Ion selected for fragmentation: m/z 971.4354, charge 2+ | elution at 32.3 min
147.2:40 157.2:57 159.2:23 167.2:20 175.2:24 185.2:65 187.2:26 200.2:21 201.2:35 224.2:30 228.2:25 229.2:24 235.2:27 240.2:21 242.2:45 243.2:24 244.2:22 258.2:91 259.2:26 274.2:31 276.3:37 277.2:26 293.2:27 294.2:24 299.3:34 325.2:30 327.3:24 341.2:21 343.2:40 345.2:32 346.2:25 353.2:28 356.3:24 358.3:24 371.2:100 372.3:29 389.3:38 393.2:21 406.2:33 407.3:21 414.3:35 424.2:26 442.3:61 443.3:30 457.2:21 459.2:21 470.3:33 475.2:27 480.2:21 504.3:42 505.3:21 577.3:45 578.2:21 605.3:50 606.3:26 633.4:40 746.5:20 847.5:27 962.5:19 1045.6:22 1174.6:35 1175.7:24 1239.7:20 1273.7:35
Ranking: {"PSGEAYVEM[Oxidation]DTLEDIEK": "99%"}
Modified residues: oxidation on M9
Monoisotopic mass: 1940.8561 Da
Precursor error: +0.1 ppm
Bond coverage: 12 of 16
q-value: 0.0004
Source protein: Heterogeneous nuclear ribonucleoprotein H (727106, A0A7M7H0R9)
Organism: Apis mellifera
Observed mass: 1940.856 Da
Annotated peaks:
- 147.2: y1+
- 157.2: a2+
- 167.2: b2-H2O+
- 185.2: b2+
- 224.2: b3-H2O+
- 242.2: b3+
- 276.3: y2+
- 353.2: b4-H2O+
- 371.2: b4+
- 389.3: y3+
- 414.3: a5+
- 424.2: b5-H2O+
- 442.3: b5+
- 504.3: y4+
- 577.3: a6+
- 605.3: b6+
- 606.3: b6+ isotope
- 633.4: y5+
- 746.5: y6+
- 847.5: y7+

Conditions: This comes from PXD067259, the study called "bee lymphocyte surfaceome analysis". The biological source of the sample is Apis mellifera. The protease here was trypsin. The measurements used Orbitrap Exploris 240 as the mass spectrometer and HCD for fragmentation. Low-resolution MS/MS; allow 0.5 m/z on fragment masses.